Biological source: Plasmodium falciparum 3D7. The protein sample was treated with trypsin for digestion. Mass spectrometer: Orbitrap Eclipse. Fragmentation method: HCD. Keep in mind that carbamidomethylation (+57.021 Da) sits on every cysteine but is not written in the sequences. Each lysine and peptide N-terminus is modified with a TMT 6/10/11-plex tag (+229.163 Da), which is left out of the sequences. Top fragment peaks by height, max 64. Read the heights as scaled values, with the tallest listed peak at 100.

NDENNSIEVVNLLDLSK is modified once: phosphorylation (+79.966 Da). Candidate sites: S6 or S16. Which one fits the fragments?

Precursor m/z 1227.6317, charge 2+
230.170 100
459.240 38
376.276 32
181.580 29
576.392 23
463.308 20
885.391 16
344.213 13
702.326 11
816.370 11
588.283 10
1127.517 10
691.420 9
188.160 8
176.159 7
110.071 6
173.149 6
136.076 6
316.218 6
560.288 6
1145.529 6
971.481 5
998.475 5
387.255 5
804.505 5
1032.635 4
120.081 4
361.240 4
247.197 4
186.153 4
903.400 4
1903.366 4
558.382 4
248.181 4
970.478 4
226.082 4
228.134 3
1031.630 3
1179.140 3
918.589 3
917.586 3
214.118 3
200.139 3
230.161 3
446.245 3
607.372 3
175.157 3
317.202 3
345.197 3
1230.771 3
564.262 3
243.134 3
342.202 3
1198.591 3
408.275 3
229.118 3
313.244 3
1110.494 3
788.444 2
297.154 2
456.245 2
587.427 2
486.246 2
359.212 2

Putting the modification on S6 matches y2 at 463.308, y3 at 576.392 and y4 at 691.420; putting it on S16 does not. NDENNS[Phospho]IEVVNLLDLSK, with S6 as the site.

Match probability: 0.99
Matched peaks:
- 200.139: int. NL-CO
- 214.118: int. VN
- 228.134: int. NL
- 229.118: int. EV
- 230.170: intact tag
- 243.134: int. IE
- 316.218: a1
- 342.202: int. IEV
- 344.213: b1
- 376.276: y1
- 456.245: int. NLLD
- 459.240: b2
- 463.308: y2
- 558.382: y3-H2O
- 560.288: a3
- 576.392: y3
- 588.283: b3
- 691.420: y4
- 702.326: b4
- 804.505: y5
- 816.370: b5
- 885.391: b6-H3PO4
- 917.586: y6
- 918.589: y6 M+1
- 998.475: b7-H3PO4
- 1031.630: y7
- 1127.517: b8-H3PO4